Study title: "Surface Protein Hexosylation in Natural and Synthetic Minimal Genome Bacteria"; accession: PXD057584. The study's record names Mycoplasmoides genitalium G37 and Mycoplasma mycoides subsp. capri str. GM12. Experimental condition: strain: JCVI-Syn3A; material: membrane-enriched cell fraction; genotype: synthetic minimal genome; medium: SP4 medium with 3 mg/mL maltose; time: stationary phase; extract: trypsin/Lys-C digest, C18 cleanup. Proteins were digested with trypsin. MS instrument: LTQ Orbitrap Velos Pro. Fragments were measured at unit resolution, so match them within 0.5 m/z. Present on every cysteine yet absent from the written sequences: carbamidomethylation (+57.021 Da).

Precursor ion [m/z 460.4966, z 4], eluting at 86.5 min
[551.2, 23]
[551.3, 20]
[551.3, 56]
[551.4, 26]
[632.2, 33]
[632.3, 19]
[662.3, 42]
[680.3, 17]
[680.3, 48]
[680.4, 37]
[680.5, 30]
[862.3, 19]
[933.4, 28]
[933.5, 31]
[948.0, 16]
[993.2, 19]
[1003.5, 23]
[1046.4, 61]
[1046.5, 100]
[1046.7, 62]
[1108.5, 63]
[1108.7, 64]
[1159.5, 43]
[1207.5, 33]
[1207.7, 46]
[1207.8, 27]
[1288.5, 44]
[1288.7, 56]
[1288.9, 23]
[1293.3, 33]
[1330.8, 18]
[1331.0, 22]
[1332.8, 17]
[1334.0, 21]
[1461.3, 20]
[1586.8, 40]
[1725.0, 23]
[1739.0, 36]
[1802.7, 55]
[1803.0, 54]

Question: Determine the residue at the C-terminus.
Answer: Lysine (K)

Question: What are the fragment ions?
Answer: y4 = 551.3; y5 = 680.3; y9 = 1108.7; y10 = 1207.7; y13 = 1586.8; y14^2 = 862.3; b5 = 632.2; b8 = 933.5; b9 = 1046.5; b10 = 1159.5; b11 = 1288.7; y8-18 = 1003.5

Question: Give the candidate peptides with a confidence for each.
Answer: DHIEHVSDLLEYLKK (prob. 0.99)

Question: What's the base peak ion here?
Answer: The peak at m/z 1046.5 is the ion b9, which here means the first 9 residues (DHIEHVSDL), charge 1+.